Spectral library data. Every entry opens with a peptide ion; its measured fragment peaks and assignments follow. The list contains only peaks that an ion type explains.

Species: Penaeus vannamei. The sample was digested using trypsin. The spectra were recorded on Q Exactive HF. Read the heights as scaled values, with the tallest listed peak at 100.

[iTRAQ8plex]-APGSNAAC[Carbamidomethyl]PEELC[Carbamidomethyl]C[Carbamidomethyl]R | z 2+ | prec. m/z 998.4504
133.043=2 (immonium C(cam))
158.092=2 (y1-NH3)
175.118=8 (y1)
318.120=3 (y2-NH3)
335.146=2 (y2)
348.248=13 (a1)
376.243=100 (b1)
427.193=5 (internal PGSNA)
478.152=4 (y3-NH3)
495.179=3 (y3)
498.232=2 (internal PGSNAA)
608.263=9 (y4)
731.394=3 (b5)
737.310=9 (y5)
810.830=3 (y14²⁺)
946.369=3 (y7-NH3)
963.401=19 (y7)
1123.439=6 (y8)
1194.471=7 (y9)
1265.496=5 (y10)
1379.548=2 (y11)
1523.619=2 (y13)
1603.624=4 (y14-NH3)
1604.639=6 (y14-NH3 13C)
1620.654=33 (y14)
Confidence in the match: 0.99

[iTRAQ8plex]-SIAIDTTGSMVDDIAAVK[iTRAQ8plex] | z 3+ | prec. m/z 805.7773
104.053=24 (immonium M)
330.127=8 (internal VDD)
392.239=10 (b1)
451.313=100 (y1)
505.324=13 (b2)
550.381=32 (y2)
576.366=17 (b3)
621.419=35 (y3)
689.449=23 (b4)
692.456=41 (y4)
905.518=10 (b6)
1006.566=7 (b7)
1035.597=14 (y7)
1132.608=23 (b9-H2O)
1150.620=13 (b9)
Confidence in the match: 0.99

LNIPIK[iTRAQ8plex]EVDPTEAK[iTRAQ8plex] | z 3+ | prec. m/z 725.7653
171.113=3 (internal PT-CO)
183.150=12 (internal IP-CO)
199.107=5 (internal PT)
200.140=12 (a2)
211.108=15 (b2-NH3)
211.143=6 (internal IP)
228.134=100 (b2)
305.210=11 (intact tag)
341.217=4 (b3)
425.255=13 (y5²⁺)
451.316=18 (y1)
522.355=17 (y2)
562.346=5 (internal K[iTRAQ8plex]E)
612.360=3 (y11³⁺)
643.447=6 (internal PIK[iTRAQ8plex])
651.397=11 (y3)
752.443=6 (y4)
772.487=10 (internal PIK[iTRAQ8plex]E)
776.443=7 (internal K[iTRAQ8plex]EVD)
812.966=5 (y9²⁺)
849.498=42 (y5)
871.557=6 (internal PIK[iTRAQ8plex]EV)
918.039=20 (y11²⁺)
964.524=14 (y6)
986.582=23 (internal PIK[iTRAQ8plex]EVD)
Confidence in the match: 0.99

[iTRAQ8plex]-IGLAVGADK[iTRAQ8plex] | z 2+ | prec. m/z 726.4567
390.297=13 (a1)
418.293=84 (b1)
451.313=100 (y1)
475.315=31 (b2)
560.400=13 (a3)
566.344=12 (y2)
588.399=31 (b3)
659.439=31 (b4)
694.401=29 (y4)
758.507=20 (b5)
793.475=15 (y5)
864.507=17 (y6)
1001.595=18 (b8)
1034.615=27 (y8)
Confidence in the match: 0.99